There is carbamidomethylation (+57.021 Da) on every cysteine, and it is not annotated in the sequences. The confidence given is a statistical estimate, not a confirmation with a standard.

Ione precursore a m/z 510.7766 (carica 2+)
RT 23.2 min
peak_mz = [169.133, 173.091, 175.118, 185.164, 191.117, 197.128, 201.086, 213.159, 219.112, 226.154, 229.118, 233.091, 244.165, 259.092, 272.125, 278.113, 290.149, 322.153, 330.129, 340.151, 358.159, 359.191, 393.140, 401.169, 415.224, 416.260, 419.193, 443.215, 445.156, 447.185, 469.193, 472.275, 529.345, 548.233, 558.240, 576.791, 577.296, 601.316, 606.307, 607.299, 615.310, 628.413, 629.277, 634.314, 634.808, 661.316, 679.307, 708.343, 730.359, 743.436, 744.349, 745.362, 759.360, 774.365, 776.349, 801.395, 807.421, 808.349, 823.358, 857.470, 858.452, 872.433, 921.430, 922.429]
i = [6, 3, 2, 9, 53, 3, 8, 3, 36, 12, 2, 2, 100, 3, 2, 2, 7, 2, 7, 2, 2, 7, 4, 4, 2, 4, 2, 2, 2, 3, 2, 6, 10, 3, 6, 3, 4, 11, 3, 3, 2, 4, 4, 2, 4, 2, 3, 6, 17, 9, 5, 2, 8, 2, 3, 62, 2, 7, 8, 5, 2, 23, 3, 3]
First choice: YNDVIIQR (confidence 90%)
Mods: none
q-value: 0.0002
Residues the ladder does not order: Y1-N2, I6-Q7
Labelled peaks: 175.118 = y1, 278.113 = b2, 393.140 = b3, 416.260 = y3, 529.345 = y4, 628.413 = y5, 743.436 = y6

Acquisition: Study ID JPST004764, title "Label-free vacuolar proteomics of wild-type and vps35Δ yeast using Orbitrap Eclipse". Organism(s): Saccharomyces cerevisiae. Sample details: strain: BY4741; material: isolated vacuoles; genotype: wild type; time: stationary phase. The protease here was trypsin. Which instrument and fragmentation? Orbitrap Eclipse and HCD.